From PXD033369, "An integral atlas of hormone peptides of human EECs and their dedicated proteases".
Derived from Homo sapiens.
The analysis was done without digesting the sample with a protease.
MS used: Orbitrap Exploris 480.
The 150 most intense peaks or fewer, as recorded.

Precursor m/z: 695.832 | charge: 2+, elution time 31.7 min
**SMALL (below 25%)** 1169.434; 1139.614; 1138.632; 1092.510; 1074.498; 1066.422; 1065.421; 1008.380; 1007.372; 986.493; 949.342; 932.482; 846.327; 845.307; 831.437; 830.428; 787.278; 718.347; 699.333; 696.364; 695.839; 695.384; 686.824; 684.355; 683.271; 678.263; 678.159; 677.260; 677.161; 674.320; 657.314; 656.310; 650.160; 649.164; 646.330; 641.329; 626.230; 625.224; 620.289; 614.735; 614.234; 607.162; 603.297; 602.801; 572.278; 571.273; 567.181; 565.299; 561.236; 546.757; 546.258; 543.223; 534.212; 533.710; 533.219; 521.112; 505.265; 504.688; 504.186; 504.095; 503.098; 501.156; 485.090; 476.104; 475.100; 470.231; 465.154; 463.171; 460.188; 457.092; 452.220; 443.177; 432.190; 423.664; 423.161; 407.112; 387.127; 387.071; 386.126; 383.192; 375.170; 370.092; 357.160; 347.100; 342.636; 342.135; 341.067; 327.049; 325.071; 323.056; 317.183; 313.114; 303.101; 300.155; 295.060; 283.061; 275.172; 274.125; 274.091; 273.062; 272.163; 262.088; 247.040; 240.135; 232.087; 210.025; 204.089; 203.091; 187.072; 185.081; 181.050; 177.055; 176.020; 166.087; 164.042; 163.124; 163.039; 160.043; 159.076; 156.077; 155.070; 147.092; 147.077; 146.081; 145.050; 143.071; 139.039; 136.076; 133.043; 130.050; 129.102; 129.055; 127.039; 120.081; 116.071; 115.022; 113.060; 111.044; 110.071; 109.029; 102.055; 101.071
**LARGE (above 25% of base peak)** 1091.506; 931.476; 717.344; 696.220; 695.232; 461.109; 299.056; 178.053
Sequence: ADIC[Carbamidomethyl]TLPDTEKQ
Probability: 0.99
Lower-ranked matches: none found
Modifications: carbamidomethylation on C4
Molecular formula: C57H95N15O23S
Calculated mass: 1389.6446 Da
Intensity explained: 34%
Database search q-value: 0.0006
From protein: Albumin (ALB, P02769)
Organism: Bos taurus
Precursor neutral mass: 1389.649 Da
Stretches of unproven order: A1-D2, T9-E10
Fragment ions: y6+ 717.344, y8+ 931.476, y9+ 1091.506, y6+ 13C 718.347, y7+ 830.428, int. PDTEK 571.273, y9+ 13C 1092.510, b3+ 300.155, y1+ 147.077, y2+ 275.172, y8+ 13C 932.482, b5+ 561.236, imm(C(cam)) 133.043, b6-H2O+ 656.310, int. PDTE 443.177, b5-H2O+ 543.223, y4+ 505.265, b6+ 674.320, y7+ 13C 831.437, int. IC[Carbamidomethyl]T-H2O 357.160, y9++ 546.258, b4+ 460.188, y10++ 602.801, b2+ 187.072, y1-NH3+ 130.050, int. IC[Carbamidomethyl]T 375.170, int. PDTEK 13C 572.278, a6+ 646.330, y10++ 13C 603.297, y6-H2O+ 699.333, y5+ 620.289, imm(Q) 101.071, precursor-H2O++ 686.824, a2+ 159.076, a3+ 272.163, a4+ 432.190, b6-H2O+ 13C 657.314, y9++ 13C 546.757, imm(E) 102.055